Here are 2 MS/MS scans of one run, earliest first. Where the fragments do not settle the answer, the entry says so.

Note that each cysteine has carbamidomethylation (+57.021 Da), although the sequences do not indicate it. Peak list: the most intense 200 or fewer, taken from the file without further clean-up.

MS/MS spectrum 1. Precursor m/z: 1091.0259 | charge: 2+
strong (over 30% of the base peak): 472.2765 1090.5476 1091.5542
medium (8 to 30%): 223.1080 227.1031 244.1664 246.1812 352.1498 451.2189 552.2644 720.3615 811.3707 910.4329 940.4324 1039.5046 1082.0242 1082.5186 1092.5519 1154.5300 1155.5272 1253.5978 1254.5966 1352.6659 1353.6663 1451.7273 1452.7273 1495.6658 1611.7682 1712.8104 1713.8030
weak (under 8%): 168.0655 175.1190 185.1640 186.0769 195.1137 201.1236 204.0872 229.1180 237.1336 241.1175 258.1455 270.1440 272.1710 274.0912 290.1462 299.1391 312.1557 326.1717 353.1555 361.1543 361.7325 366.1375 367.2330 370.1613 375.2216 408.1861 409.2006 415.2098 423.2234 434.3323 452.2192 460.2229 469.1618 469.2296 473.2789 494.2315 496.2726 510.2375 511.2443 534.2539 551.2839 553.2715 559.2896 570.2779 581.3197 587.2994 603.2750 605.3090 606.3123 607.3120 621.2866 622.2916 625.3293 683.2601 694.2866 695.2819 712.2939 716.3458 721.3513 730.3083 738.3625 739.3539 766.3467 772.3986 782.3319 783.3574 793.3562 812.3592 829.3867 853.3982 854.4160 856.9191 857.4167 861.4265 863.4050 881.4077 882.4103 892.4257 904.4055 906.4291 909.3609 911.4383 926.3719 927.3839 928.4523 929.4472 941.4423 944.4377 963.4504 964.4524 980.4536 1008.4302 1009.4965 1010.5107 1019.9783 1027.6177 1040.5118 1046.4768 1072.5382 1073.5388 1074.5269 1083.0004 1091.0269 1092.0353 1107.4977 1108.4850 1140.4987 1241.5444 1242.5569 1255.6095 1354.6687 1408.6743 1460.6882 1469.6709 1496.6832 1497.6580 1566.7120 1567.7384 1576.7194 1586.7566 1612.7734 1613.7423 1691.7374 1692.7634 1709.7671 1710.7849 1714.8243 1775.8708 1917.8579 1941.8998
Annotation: no ion series assigned
Candidate sequences: unassigned

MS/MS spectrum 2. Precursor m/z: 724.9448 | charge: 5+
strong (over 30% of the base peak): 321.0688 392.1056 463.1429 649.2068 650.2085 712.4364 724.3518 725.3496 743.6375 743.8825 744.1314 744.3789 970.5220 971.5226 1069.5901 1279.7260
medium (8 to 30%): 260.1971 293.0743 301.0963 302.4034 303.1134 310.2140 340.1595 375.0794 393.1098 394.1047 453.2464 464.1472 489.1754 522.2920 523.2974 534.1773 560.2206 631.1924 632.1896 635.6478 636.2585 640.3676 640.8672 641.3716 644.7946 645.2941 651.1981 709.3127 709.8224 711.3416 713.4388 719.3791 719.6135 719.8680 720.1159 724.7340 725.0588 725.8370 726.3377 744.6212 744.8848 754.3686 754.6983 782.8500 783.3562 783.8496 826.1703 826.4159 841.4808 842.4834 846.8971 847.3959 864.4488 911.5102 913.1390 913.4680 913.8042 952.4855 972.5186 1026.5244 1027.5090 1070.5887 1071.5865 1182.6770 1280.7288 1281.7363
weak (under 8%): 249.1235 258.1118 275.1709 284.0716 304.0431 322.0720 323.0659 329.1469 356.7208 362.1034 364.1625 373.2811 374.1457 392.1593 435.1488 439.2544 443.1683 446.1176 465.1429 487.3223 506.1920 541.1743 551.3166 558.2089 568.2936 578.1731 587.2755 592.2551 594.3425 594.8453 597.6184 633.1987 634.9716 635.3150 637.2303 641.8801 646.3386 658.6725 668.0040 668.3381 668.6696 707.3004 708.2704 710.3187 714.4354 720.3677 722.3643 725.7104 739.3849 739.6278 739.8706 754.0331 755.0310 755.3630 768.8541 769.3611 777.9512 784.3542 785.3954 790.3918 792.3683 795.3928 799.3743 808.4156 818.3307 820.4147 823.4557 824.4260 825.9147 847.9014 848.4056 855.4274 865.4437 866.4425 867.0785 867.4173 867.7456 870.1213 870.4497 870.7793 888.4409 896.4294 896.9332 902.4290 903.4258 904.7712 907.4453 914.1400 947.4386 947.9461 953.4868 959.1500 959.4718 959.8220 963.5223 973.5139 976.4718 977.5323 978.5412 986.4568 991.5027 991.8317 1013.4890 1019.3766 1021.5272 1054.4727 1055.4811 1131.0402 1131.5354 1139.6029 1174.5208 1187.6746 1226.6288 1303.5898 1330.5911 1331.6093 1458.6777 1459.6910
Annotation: 260.1971 y2 +IK, 373.2811 y3 +L, 487.3223 y4 +N, 712.4364 y6 +PQ, 356.7208 y6^2, 841.4808 y7 +E, 970.5220 y8 +E, 1069.5901 y9 +V, 1182.6770 y10 +L, 1279.7260 y11 +P, 640.3676 y11^2, 913.4680 y22^3, 959.1500 y23^3 +H, 991.5027 y24^3 +P, 321.0688 b2 +CC, 392.1056 b3 +A, 463.1429 b4 +A, 534.1773 b5 +A, 649.2068 b6 +D, 631.1924 b6-H2O, 293.0743 a2, 435.1488 a4, 303.1134 internal CAA, 310.2140 internal PLV, 329.1469 internal AAAD, 340.1595 internal PQN, 364.1625 internal PHE, 439.2544 internal PLVE, 453.2464 internal PQNL, 322.0720 b2+i, 393.1098 b3+i, 464.1472 b4+i, 640.8672 y11^2+i, 641.3716 y11^2+2i, 650.2085 b6+i, 713.4388 y6+i, 714.4354 y6+2i, 842.4834 y7+i, 913.8042 y22^3+i, 914.1400 y22^3+2i, 971.5226 y8+i, 972.5186 y8+2i, 973.5139 y8+3i, 991.8317 y24^3+i, 1070.5887 y9+i, 1071.5865 y9+2i, 1280.7288 y11+i, 1281.7363 y11+2i
Candidate sequences:
- CCAAADPHECYAKVFDEFK(ac)PLVEEPQNLIK | toss-up
- CCAAADPHECYAK(ac)VFDEFKPLVEEPQNLIK | long shot
The site of the modification is ambiguous.

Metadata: Source organism: Homo sapiens. Wound fluid proteins separated by gel; gel regions excised, reduced, alkylated, in-gel trypsin digested; retention time peptide standards spiked; nano-LC with trap column, 90 min gradient; Q Exactive HF data-dependent acquisition, label-free. Sample conditions: material: wound fluid; clinical group: fingertip amputation wound; treatment: silicone finger cap. Protease: trypsin. What were the spectra measured on? Q Exactive HF.